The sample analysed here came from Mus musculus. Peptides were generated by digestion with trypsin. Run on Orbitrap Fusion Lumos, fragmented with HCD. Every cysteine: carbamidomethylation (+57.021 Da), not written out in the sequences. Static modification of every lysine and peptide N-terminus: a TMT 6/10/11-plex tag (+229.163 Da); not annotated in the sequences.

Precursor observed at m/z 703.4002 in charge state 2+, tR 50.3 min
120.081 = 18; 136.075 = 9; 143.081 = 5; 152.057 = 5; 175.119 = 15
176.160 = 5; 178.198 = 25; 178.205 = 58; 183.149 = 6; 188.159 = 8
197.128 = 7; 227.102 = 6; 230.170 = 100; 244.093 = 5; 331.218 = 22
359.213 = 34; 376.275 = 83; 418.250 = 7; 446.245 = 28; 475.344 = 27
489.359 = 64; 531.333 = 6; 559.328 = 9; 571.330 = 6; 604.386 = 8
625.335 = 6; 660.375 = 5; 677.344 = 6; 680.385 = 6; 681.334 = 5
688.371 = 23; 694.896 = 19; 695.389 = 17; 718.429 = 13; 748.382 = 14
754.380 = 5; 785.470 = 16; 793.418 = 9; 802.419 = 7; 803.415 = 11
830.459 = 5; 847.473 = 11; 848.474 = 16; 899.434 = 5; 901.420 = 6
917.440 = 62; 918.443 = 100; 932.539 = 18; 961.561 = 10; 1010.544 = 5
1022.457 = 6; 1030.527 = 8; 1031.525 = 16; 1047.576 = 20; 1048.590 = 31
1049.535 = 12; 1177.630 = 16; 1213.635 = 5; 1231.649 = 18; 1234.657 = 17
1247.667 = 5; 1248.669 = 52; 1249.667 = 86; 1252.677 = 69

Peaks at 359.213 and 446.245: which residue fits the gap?
That is a gap of 87.032, so it matches serine (S) (residue mass 87.032).

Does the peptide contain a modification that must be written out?
No reportable modification.

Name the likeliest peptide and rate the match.
  ESLENDLK | 0.99

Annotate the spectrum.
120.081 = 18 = ?; 136.075 = 9 = ?; 143.081 = 5 = ?; 152.057 = 5 = ?; 175.119 = 15 = ?
176.160 = 5 = ?; 178.198 = 25 = ?; 178.205 = 58 = ?; 183.149 = 6 = ?; 188.159 = 8 = ?
197.128 = 7 = ?; 227.102 = 6 = ?; 230.170 = 100 = intact tag; 244.093 = 5 = ?; 331.218 = 22 = a1+
359.213 = 34 = b1+; 376.275 = 83 = y1+; 418.250 = 7 = a2+; 446.245 = 28 = b2+; 475.344 = 27 = ?
489.359 = 64 = y2+; 531.333 = 6 = a3+; 559.328 = 9 = b3+; 571.330 = 6 = ?; 604.386 = 8 = y3+
625.335 = 6 = ?; 660.375 = 5 = a4+; 677.344 = 6 = ?; 680.385 = 6 = ?; 681.334 = 5 = ?
688.371 = 23 = b4+; 694.896 = 19 = ?; 695.389 = 17 = ?; 718.429 = 13 = y4+; 748.382 = 14 = ?
754.380 = 5 = ?; 785.470 = 16 = ?; 793.418 = 9 = ?; 802.419 = 7 = b5+; 803.415 = 11 = ?
830.459 = 5 = ?; 847.473 = 11 = y5+; 848.474 = 16 = ?; 899.434 = 5 = b6-H2O+; 901.420 = 6 = ?
917.440 = 62 = b6+; 918.443 = 100 = ?; 932.539 = 18 = ?; 961.561 = 10 = ?; 1010.544 = 5 = ?
1022.457 = 6 = ?; 1030.527 = 8 = b7+; 1031.525 = 16 = ?; 1047.576 = 20 = ?; 1048.590 = 31 = ?
1049.535 = 12 = ?; 1177.630 = 16 = ?; 1213.635 = 5 = ?; 1231.649 = 18 = ?; 1234.657 = 17 = ?
1247.667 = 5 = ?; 1248.669 = 52 = ?; 1249.667 = 86 = ?; 1252.677 = 69 = ?

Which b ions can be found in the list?
b1, b2, b3, b4, b5, b6 and b7.

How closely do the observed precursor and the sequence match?
Referenced to the computed m/z of 703.4006, the error is -0.5 ppm.

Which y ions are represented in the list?
y1, y2, y3, y4 and y5.